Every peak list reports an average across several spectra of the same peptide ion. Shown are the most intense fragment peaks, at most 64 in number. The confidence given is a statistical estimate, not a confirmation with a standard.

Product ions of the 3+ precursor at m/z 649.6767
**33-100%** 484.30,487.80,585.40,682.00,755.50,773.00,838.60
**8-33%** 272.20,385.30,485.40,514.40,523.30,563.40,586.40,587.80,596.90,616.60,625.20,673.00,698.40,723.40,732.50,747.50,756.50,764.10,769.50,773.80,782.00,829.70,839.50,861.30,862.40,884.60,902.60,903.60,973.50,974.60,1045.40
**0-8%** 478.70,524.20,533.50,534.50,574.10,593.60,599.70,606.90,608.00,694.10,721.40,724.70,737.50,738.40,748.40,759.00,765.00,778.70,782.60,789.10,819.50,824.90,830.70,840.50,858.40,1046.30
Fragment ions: 272.20 (y2) | 385.30 (y3) | 484.30 (y4) | 585.40 (y5) | 698.40 (y6) | 755.50 (y7) | 902.60 (y8) | 973.50 (y9) | 861.30 (b7) | 974.60 (b8) | 1045.40 (b9) | 523.30 (b9^2) | 596.90 (b10^2) | 625.20 (b11^2) | 682.00 (b12^2) | 838.60 (b15^2) | 737.50 (y7-H2O) | 884.60 (y8-H2O) | 514.40 (b9-H2O^2) | 587.80 (b10-H2O^2) | 673.00 (b12-H2O^2) | 485.40 (y4+i) | 586.40 (y5+i) | 756.50 (y7+i) | 862.40 (b7+i) | 1046.30 (b9+i)
Assignment: HM[Oxidation]TVFDNIAFGLTVLPR
How sure: 99%
Other contenders: -
Modifications: oxidation on M2; Matched intensity: 52%; Bonds covered: 9 of 16; Source protein: Sulfate/thiosulfate import ATP-binding protein CysA (cysA, P16676); Order taken from the database: H1-N7, P16-R17

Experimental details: Species: Escherichia coli. The method of fragmentation was CID. Fragment masses are of low resolution, good to about 0.5 m/z.